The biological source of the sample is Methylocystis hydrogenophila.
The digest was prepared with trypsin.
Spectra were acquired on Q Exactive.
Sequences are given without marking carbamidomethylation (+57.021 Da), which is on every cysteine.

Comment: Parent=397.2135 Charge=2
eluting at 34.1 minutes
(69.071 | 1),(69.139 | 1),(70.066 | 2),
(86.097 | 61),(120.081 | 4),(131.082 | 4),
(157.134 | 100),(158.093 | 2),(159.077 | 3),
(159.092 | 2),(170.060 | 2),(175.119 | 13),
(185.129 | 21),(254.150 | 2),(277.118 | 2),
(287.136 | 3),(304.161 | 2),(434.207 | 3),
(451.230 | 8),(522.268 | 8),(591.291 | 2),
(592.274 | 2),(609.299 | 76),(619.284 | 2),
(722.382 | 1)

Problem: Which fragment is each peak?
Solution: 175.119 = y1 +R; 304.161 = y2 +E; 451.230 = y3 +F; 522.268 = y4 +A; 609.299 = y5 +S; 722.382 = y6 +I; 185.129 = b2 +AI; 158.093 = y1-NH3; 287.136 = y2-NH3; 434.207 = y3-NH3; 591.291 = y5-H2O; 592.274 = y5-NH3; 254.150 = b3-H2O; 157.134 = a2; 131.082 = internal SA-CO; 159.077 = internal SA; 277.118 = internal FE; 86.097 = immonium L/I; 120.081 = immonium F

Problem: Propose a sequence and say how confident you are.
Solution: AISAFER
Probability: 0.99
Other contenders: none

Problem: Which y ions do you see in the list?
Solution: y1, y2, y3, y4, y5 and y6.

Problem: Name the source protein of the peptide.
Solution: Di-heme enzyme (EHO51_13200, A0A3G8M6H7, Methylocystis rosea), residues 184 to 190 (shared; other genes: 1).

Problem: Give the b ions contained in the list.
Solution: b2.

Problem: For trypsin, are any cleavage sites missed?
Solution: No, none.